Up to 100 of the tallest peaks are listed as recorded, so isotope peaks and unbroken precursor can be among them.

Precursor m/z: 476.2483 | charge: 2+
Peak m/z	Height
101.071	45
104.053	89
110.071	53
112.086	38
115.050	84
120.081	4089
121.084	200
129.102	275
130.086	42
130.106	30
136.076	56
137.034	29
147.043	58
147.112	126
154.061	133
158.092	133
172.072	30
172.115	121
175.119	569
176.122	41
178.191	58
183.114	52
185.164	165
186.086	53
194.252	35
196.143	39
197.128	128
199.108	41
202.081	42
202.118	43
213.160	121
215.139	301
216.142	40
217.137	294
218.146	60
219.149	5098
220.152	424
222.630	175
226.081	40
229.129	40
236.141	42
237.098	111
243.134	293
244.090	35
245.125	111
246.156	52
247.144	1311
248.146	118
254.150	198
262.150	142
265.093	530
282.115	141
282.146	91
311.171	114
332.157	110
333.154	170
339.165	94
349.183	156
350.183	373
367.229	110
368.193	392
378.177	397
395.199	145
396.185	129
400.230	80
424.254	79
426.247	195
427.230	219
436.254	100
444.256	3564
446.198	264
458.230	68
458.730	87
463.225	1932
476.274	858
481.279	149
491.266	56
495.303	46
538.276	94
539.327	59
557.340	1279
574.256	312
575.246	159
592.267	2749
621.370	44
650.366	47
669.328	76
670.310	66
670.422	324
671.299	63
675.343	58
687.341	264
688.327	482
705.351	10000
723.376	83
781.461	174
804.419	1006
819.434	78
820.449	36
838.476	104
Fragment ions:
175.119  y1
262.150  y2
349.183  y3
463.225  y4
592.267  y5
705.351  y6
804.419  y7
247.144  b2
158.092  y1-17
245.125  y2-17
332.157  y3-17
446.198  y4-17
574.256  y5-18
575.246  y5-17
687.341  y6-18
688.327  y6-17
219.149  a2
185.164  internal-VL-28
202.081  internal-NS
213.160  internal-VL
215.139  internal-LE-28
226.081  internal-EN-18
243.134  internal-LE
244.090  internal-EN
112.086  R-17 immonium
120.081  F immonium
121.084  F immonium M+1
176.122  y1 M+1
216.142  internal-LE-28 M+1
220.152  a2 M+1
248.146  b2 M+1
Best hit: FVLENSSR (99%)
Mods: none; Precursor error: -0.1 ppm; Intensity explained: 70%; Bonds covered: 7 of 7; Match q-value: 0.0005; Neutral mass: 950.482 Da; Order not fixed by the main ion series: none

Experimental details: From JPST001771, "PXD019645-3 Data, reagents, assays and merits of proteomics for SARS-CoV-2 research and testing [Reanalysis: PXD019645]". Sample conditions: material: cells. The proteins underwent trypsin digestion. These spectra were measured on Orbitrap Fusion Lumos.